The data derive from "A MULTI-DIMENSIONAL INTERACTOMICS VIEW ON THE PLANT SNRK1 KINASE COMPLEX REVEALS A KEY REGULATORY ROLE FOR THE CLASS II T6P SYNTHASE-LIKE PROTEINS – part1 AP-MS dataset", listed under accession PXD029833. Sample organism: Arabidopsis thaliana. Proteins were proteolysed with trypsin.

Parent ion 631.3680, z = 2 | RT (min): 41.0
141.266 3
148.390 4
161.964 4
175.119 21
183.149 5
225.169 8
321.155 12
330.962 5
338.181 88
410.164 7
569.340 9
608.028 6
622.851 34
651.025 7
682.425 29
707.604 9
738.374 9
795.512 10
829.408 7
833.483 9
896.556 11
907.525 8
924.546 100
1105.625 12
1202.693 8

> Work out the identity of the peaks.
175.12	y1
338.18	y2
1105.63	y9
569.34	b5
682.43	b6
795.51	b7
924.55	b8
321.16	y2-NH3
907.53	b8-NH3
896.56	a8
622.85	prec-NH3++

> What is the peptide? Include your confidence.
RIEVALIEYR, 99%

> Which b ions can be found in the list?
b5, b6, b7 and b8.